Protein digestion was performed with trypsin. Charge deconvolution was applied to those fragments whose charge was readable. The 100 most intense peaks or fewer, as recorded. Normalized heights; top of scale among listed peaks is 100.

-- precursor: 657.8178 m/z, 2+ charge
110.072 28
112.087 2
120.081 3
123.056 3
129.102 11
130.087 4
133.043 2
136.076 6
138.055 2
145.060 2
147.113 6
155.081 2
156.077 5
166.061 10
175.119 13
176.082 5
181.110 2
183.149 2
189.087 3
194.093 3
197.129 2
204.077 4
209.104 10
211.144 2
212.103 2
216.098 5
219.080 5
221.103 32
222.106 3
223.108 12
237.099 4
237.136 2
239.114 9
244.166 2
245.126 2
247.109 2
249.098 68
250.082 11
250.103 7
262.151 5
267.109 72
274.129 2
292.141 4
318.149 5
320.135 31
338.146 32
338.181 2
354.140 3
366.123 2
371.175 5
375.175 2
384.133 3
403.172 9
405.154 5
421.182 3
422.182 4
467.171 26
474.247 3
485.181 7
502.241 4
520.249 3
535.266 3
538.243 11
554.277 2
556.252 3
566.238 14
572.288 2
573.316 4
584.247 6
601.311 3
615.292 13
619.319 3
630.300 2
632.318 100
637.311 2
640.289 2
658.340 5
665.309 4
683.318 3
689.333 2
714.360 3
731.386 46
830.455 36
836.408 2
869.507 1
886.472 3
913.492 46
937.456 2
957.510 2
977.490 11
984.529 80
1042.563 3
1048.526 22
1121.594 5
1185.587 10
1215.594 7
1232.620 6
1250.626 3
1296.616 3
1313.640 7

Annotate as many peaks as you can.
175.119: y1, 262.151: y2, 422.182: y3, 535.266: y4, 632.318: y5, 731.386: y6, 830.455: y7, 977.490: y8, 1048.526: y9, 1185.587: y10, 267.109: b2, 338.146: b3, 485.181: b4, 584.247: b5, 683.318: b6, 245.126: y2-NH3, 405.154: y3-NH3, 615.292: y5-NH3, 714.360: y6-NH3, 913.492: y8-CH4SO, 984.529: y9-CH4SO, 1121.594: y10-CH4SO, 249.098: b2-H2O, 320.135: b3-H2O, 421.182: b4-CH4SO, 467.171: b4-H2O, 520.249: b5-CH4SO, 566.238: b5-H2O, 619.319: b6-CH4SO, 665.309: b6-H2O, 239.114: a2, 556.252: a5, 181.110: internal HA-CO, 183.149: internal PL-CO, 197.129: internal VP, 209.104: internal HA, 211.144: internal PL, 219.080: internal AM(+15.99), 247.109: internal M(+15.99)V, 318.149: internal AM(+15.99)V, 371.175: internal PLC(+57.02), 110.072: imm H, 112.087: imm R-NH3, 133.043: imm C(cam), 250.103: b2-H2O 13C

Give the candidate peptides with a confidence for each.
  EHAM(+15.99)VVPLC(+57.02)SR (99%)

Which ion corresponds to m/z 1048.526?
The ion y9 gives the peak at m/z 1048.526; it corresponds to the last 9 residues (AMVVPLCSR), charge 1+.

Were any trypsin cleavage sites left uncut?
None.

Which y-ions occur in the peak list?
y1, y2, y3, y4, y5, y6, y7, y8, y9 and y10.

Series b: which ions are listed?
b2, b3, b4, b5 and b6.